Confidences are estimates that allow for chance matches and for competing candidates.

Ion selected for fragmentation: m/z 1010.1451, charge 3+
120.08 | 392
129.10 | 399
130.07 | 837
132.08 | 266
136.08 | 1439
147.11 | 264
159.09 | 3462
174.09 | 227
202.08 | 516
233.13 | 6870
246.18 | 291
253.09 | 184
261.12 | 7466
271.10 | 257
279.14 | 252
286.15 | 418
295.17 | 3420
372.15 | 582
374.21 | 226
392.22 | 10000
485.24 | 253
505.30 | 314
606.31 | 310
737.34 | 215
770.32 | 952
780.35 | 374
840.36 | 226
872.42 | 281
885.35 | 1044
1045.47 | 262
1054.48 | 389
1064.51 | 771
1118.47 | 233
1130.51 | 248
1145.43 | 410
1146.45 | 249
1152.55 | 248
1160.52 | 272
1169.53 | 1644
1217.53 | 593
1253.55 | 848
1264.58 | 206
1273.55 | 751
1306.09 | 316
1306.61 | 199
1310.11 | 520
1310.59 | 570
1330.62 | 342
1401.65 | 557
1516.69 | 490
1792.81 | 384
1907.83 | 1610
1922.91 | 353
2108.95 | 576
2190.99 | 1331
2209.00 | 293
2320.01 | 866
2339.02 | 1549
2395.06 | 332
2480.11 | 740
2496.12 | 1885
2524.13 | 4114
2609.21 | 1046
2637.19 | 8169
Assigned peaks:
- 136.08: immonium Y
- 159.09: immonium W
- 233.13: PY-CO internal
- 261.12: PY internal
- 286.15: b2
- 295.17: y2
- 374.21: y3-H2O
- 392.22: y3
- 505.30: y4
- 770.32: b6
- 840.36: b14++
- 885.35: b7
- 1045.47: b18-H2O++
- 1054.48: b18++
- 1145.43: b9
- 1160.52: b20-H2O++
- 1169.53: b20++
- 1253.55: b21-H2O++
- 1310.11: b22-H2O++
- 1310.59: b22-NH3++
- 1792.81: b15
- 1907.83: b16
- 2190.99: b19-H2O
- 2209.00: b19
- 2320.01: b20-H2O
- 2496.12: a21
- 2524.13: b21
- 2609.21: a22
- 2637.19: b22
Proposed peptide: REHMTDDMEKPTHAIDSLTEWIPYI
How sure: near certain
PTMs: none
Matched intensity: 80%
Cleavages seen: 13 of 24
From protein: 5'-nucleotidase YutF (yutF, O32125)
Protein's organism: Bacillus subtilis
Precursor neutral mass: 3027.413 Da

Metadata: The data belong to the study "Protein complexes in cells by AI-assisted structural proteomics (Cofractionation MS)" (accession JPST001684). Sample species: Bacillus subtilis subsp. subtilis str. 168. Conditions of this sample: strain: 168. Digestion enzyme: trypsin. Run on Q Exactive.